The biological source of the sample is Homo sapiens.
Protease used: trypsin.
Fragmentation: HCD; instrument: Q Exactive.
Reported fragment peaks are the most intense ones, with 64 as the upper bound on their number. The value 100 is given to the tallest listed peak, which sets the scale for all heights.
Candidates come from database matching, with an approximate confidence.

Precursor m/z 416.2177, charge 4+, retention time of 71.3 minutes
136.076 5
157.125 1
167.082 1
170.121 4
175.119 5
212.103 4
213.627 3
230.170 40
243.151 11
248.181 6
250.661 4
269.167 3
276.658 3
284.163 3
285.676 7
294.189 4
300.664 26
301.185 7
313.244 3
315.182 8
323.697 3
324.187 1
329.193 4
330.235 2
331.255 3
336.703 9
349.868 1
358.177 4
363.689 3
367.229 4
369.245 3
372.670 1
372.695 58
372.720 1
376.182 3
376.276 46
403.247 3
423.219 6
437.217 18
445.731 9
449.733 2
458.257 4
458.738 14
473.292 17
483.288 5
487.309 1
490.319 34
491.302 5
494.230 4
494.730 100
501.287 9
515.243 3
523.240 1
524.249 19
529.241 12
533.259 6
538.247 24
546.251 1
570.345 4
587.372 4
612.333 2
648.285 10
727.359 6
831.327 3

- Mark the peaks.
  internal-PN at 212.103; intact tag at 230.170; b2²⁺ at 250.661; y3-NH3²⁺ at 285.676; y3²⁺ at 294.189; b3²⁺ at 315.182; y4-NH3²⁺ at 329.193; b4-H2O²⁺ at 363.689; b4²⁺ at 372.695; y1 at 376.276; b5²⁺ at 437.217; y2-NH3 at 473.292; b2-NH3 at 483.288; y2 at 490.319; b6²⁺ at 494.730; b7-H2O²⁺ at 529.241; b7²⁺ at 538.247; y3-NH3 at 570.345; y3 at 587.372; b3-NH3 at 612.333; b4-NH3 at 727.359

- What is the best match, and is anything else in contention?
    (tmt)-RNEDEDSPNK(tmt) (prob. 99%)

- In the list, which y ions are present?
  y1, y2 and y3.

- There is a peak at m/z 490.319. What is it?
  Identity of m/z 490.319: y2 - the last 2 residues (NK), charge 1+.